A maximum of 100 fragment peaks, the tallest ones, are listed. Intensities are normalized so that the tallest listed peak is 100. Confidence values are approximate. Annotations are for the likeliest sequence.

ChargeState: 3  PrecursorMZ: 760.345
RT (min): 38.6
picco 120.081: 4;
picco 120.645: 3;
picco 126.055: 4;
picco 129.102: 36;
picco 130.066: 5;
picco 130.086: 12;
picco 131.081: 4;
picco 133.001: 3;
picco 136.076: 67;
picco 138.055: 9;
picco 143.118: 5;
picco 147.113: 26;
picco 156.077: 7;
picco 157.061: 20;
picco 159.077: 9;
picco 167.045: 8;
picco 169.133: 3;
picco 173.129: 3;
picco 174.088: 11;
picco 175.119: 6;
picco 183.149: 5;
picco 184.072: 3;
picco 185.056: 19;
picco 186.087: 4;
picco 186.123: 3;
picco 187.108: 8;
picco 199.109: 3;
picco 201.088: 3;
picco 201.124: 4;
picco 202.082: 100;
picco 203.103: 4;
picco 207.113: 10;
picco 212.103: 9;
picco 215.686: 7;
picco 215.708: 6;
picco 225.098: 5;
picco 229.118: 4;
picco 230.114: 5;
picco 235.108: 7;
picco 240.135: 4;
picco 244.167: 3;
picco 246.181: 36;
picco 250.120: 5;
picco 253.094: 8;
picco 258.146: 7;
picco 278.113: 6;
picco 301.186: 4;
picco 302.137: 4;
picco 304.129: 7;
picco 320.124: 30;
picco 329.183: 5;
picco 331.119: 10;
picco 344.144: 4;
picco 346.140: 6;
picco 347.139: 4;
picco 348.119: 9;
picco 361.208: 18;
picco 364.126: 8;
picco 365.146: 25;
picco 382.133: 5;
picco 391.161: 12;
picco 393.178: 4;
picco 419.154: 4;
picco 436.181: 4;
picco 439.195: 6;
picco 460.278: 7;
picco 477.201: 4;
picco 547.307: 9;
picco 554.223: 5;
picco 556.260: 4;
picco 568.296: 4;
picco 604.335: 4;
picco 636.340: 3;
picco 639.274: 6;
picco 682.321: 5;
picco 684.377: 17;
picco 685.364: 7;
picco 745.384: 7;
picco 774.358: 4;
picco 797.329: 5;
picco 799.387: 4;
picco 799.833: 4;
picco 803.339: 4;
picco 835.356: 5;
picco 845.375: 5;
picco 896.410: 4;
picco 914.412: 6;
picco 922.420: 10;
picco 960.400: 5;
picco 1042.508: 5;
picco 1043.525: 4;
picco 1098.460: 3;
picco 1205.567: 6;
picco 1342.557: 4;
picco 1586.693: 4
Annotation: 147.113 y1; 246.181 y2; 361.208 y3; 460.278 y4; 547.307 y5; 684.377 y6; 799.387 y7; 914.412 y8; 1042.508 y9; 1205.567 y10; 1586.693 y13; 922.420 y16^2; 202.082 b2; 365.146 b3; 436.181 b4; 129.102 y1-H2O; 130.086 y1-NH3; 896.410 y8-H2O; 184.072 b2-H2O; 185.056 b2-NH3; 347.139 b3-H2O; 348.119 b3-NH3; 419.154 b4-NH3; 174.088 a2; 131.081 AS-CO internal; 159.077 AS internal; 187.108 SV internal; 201.124 VE-CO internal; 207.113 YA-CO internal; 212.103 ASA-H2O internal; 225.098 HS internal; 229.118 VE internal; 230.114 ASA internal; 235.108 YA internal; 240.135 SAV-H2O internal; 250.120 NY-CO internal; 253.094 DH internal; 258.146 SAV internal; 278.113 NY internal; 329.183 ASAV internal; 344.144 VED internal; 364.126 EDH-H2O internal; 382.133 EDH internal; 393.178 YASA internal; 439.195 DHSV internal; 136.076 immonium Y
Shortlist: {"SNYASAVEDHYKDDHSVDVK": "firm"}
Modifications: none; Molecular formula: C97H143N27O37; Calculated mass: 2278.0138 Da; Bonds covered: 14 of 19; Cleavage: one end was not made by the enzyme; Order not shown by the fragments: S1-N2, S5-V7, E8-H10

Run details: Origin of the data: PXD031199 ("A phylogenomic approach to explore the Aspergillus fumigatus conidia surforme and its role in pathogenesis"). Experimental condition: material: conidial surface peptides (trypsin shaving); medium: potato dextrose agar. Cleavage enzyme: trypsin. For these measurements the instrument was Q Exactive HF.